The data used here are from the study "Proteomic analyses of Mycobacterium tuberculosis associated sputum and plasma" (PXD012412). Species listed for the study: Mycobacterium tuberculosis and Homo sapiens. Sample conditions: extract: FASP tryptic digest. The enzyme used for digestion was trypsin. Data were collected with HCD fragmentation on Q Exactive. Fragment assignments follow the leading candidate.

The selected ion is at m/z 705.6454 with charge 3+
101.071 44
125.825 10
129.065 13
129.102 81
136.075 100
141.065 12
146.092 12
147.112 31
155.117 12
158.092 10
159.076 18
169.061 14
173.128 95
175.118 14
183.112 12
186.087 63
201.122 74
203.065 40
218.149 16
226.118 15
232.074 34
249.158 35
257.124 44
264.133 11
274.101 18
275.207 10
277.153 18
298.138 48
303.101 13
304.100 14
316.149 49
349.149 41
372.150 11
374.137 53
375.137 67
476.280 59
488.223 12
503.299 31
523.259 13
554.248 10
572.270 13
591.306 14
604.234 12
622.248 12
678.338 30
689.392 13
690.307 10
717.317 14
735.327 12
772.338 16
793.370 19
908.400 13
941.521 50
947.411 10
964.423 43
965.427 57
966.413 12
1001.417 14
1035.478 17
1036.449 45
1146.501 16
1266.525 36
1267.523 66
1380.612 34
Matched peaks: [(147.112, "y1 +K"), (275.207, "y2 +K"), (476.280, "y4 +SN"), (591.306, "y5 +N[Deamidated]"), (678.338, "y6 +S"), (793.370, "y7 +D"), (908.400, "y8 +D"), (1036.449, "y10 +AG"), (1267.523, "y12 +CQ"), (1380.612, "y13 +L"), (772.338, "y14(2+) +Y"), (1001.417, "y19(2+)"), (201.122, "b2 +LS"), (316.149, "b3 +D"), (572.270, "b6 +AGQ"), (735.327, "b7 +Y"), (129.102, "y1-18"), (947.411, "y9-18"), (1146.501, "y11-18"), (183.112, "b2-18"), (298.138, "b3-18"), (554.248, "b6-18"), (717.317, "b7-18"), (173.128, "a2"), (129.065, "int. AG"), (158.092, "int. GQ-28"), (186.087, "int. GQ"), (203.065, "int. SD"), (232.074, "int. CQ"), (249.158, "int. YL-28"), (257.124, "int. AGQ"), (274.101, "int. SDA"), (277.153, "int. YL"), (349.149, "int. GQY"), (372.150, "int. DAGQ"), (101.071, "Imm-Q"), (136.075, "Imm-Y")]
ID: LSDAGQYLCQAGDDSN[Deamidated]SNKK [fairly high]
Chemical formula: C85H135N25O36S
Backbone bonds with an ion: 14 of 19
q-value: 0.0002
Source protein: Polymeric immunoglobulin receptor (PIGR, P01833)
Protein positions: 212-231